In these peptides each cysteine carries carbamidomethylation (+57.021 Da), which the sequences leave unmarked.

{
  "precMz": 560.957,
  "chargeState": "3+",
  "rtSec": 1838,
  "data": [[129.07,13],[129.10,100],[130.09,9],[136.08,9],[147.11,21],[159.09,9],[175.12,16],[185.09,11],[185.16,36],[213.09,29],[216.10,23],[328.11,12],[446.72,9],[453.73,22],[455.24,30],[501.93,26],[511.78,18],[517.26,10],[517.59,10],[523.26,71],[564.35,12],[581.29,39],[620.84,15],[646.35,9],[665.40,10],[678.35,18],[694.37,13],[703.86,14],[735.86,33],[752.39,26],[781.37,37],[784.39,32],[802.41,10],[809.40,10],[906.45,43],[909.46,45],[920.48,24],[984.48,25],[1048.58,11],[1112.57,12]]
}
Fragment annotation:
  175.12 y1
  564.35 y4
  665.40 y5
  984.48 y8
  1112.57 y9
  620.84 y10^2
  678.35 y11^2
  735.86 y12^2
  784.39 y13^2
  523.26 y13^3
  920.48 y8-CH4SO
  1048.58 y9-CH4SO
  646.35 y11-CH4SO^2
  703.86 y12-CH4SO^2
  752.39 y13-CH4SO^2
  328.11 int(PDD)
  136.08 Y immonium
Hits:
1. IPDDKKGDM(ox)TYILR, probability 99%
Formula: C73H121N19O24S; Share of listed intensity explained: 38%; Cleavages seen: 9 of 13; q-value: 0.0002; From protein: DUF3798 domain-containing protein (Ferpe_1690, H9UE05); Location: 265-278; Observed mass: 1679.849 Da; Order taken from the database: G7-M9, Y11-L13

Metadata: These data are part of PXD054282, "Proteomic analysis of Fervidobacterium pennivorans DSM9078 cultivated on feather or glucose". Source organism: Fervidobacterium pennivorans DSM 9078. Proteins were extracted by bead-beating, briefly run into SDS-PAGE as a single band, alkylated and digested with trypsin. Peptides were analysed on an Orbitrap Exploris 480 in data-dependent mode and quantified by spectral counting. Protein digestion was performed with trypsin. Measured on Orbitrap Exploris 480.